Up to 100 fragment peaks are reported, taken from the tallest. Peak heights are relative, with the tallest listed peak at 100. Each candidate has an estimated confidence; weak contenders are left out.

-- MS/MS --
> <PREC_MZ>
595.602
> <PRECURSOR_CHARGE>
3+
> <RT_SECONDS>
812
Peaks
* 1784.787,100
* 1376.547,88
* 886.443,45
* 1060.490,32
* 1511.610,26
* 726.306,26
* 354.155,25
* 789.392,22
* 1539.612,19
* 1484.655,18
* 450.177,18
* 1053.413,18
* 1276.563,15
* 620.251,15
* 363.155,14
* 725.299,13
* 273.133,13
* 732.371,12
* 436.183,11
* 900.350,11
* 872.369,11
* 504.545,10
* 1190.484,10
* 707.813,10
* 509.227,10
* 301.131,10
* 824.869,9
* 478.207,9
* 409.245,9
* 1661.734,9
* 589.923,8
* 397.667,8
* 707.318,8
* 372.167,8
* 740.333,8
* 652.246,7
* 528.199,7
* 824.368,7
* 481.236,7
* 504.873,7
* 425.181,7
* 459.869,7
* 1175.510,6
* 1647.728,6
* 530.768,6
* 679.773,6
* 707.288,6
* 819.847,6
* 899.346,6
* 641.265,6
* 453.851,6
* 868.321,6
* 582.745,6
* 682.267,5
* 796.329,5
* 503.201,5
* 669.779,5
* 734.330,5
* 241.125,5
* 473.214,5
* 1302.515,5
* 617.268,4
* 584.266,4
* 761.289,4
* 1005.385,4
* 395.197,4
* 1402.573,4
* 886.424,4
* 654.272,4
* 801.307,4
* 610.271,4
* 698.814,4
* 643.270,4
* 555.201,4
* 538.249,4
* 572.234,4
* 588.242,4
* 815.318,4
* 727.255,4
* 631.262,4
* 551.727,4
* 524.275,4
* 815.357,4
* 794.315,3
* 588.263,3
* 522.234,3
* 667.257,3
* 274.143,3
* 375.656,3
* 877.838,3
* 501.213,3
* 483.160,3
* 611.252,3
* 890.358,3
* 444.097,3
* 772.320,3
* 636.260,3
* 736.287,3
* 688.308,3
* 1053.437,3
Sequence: HYAHTDC[Propionamide]PGHADYVK (99%)
Calculated mass: 1783.7737 Da
Backbone bonds with an ion: 14 of 14
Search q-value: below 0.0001
Protein's organism: Homo sapiens
Marked peaks:
1784.787  prec
1376.547  b12
886.443  y8
1060.490  y9
1511.610  a13
354.155  b3-H2O
789.392  y7
1539.612  b13
1484.655  y13
450.177  b7^2
1053.413  b9
1276.563  y11
363.155  b6^2
725.299  b6
273.133  a2
732.371  y6
1190.484  b10
509.227  b4
301.131  b2
824.869  y14^2 isotope
478.207  internal-PGHAD
409.245  y3
589.923  prec-NH3^3
707.318  y12^2
372.167  b3
824.368  y14^2
425.181  internal-AHTD
1175.510  y10
1647.728  y14
679.773  b12-H2O^2
707.288  b6-H2O
819.847  b14^2
899.346  b7
641.265  internal-PGHADY
734.330  y13-NH3^2
473.214  internal-YAHT
395.197  y7^2
610.271  b5
631.262  b11^2
524.275  y4
815.357  y14-H2O^2
588.263  y10^2
522.234  y9-NH3^2

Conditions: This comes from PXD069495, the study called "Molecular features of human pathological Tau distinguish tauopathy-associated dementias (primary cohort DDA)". Species: Homo sapiens. Sample conditions: material: cerebral cortex; clinical group: Alzheimer disease; extract: sarkosyl-insoluble fraction. Proteins were subjected to digestion with trypsin. The mass spectrometer was timsTOF Pro.